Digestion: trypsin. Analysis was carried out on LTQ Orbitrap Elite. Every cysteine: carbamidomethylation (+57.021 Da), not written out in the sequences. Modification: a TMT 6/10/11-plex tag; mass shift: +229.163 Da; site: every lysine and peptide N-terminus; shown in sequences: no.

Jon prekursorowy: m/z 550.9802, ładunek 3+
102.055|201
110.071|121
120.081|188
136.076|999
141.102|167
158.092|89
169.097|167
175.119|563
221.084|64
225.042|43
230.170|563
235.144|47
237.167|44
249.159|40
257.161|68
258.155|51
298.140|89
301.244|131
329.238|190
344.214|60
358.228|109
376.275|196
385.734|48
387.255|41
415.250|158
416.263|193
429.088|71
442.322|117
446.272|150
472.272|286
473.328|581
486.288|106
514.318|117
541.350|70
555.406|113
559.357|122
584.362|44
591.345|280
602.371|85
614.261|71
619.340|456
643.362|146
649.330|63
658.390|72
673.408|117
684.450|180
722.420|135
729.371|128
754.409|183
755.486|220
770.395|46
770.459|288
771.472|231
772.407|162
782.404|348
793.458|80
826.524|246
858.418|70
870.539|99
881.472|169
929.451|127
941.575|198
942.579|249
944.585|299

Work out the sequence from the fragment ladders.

Precursor m/z 550.9802 at 3+ works out to 1649.919 Da neutral mass.

We read the y series from the C-terminus, starting from water plus a proton (19.018):
y1 376.275: +357.257 = K(+229.16)
y2 473.328: +97.053 = P
y3 602.371: +129.043 = E
y4 673.408: +71.037 = A
y5 770.459: +97.051 = P
Interval from the last y ion to the full peptide (MH+): 880.47 = unidentified residues

b series (read from the N-terminus; start 1.007, a proton):
b(n) 358.228: +357.221 = a gap, perhaps Q, or A + G, after taking off the terminal +229.16
b(n) 472.272: +114.044 = N
b(n) 619.340: +147.068 = F
b(n) 782.404: +163.064 = Y
b(n) 881.472: +99.068 = V

These steps get as far as (357.221 Da)NFYVPAEPK, leaving the gaps open.

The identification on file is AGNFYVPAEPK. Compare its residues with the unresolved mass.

Gap 357.221 -> [+229.1629]-AG (357.222)
Peptide mass: 1649.918 Da (calculated).

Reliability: 99%
Matched peaks: y1 at 376.275 | y2 at 473.328 | y2^2+ at 237.167 | y3 at 602.371 | y4 at 673.408 | y5 at 770.459 | y5^2+ at 385.734 | b2 at 358.228 | b3 at 472.272 | b4 at 619.340 | b5 at 782.404 | b6 at 881.472 | y3-18 at 584.362 | a4 at 591.345 | a5 at 754.409 | PAE internal at 298.140 | imm(E) at 102.055 | imm(F) at 120.081 | imm(Y) at 136.076 | whole tag at 230.170